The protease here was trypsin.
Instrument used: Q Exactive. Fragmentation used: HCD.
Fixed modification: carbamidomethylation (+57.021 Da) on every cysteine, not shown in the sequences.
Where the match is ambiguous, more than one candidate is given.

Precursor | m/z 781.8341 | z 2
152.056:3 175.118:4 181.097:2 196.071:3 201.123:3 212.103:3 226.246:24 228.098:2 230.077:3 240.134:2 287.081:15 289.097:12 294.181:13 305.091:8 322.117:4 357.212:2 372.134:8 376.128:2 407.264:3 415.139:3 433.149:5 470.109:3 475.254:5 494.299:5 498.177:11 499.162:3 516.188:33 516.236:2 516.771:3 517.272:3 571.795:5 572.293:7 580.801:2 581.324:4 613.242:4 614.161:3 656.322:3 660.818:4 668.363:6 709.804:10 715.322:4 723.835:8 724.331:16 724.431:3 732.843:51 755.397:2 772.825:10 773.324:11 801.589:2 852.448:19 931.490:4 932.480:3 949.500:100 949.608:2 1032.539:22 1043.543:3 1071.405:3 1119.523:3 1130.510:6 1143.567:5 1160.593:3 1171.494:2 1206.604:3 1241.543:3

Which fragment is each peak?
internal SL (201.123) | b_3-H2O (287.081) | internal CQ (289.097) | y_2 (294.181) | b_3 (305.091) | internal SCQ (376.128) | y_3 (407.264) | b_4-H2O (415.139) | b_4 (433.149) | internal CQT[Phospho] (470.109) | y_9++ (475.254) | y_4 (494.299) | b_5-H3PO4 (516.188) | y_10-H3PO4++ (516.771) | y_10-H3PO4++ isotope (517.272) | y_11-H3PO4++ (580.801) | y_5 (581.324) | b_6-H3PO4 (613.242) | b_5 (614.161) | y_12-H3PO4++ (660.818) | y_6 (668.363) | y_12++ (709.804) | parent-H3PO4++ (732.843) | y_7 (755.397) | parent-H2O++ (772.825) | parent-NH3++ (773.324) | y_8 (852.448) | y_9-H2O (931.490) | y_9-NH3 (932.480) | y_9 (949.500) | y_10-H3PO4 (1032.539) | y_10 (1130.510) | y_11-H3PO4 (1160.593) | b_12-H3PO4 (1171.494) | y_11-NH3 (1241.543)

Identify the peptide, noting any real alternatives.
GSCQT[Phospho]PPSSSSLFK, firm, 99%

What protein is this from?
(thale cress) hypothetical protein (AT9943_LOCUS3398, A0A7G2DWB9), residues 553 to 566; number of other genes with the same peptide: 4.

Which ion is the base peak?
mz=949.500; ion=y_9; description=the last 9 residues (PPSSSSLFK), charge 1+

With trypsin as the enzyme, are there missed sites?
Missed sites: 0.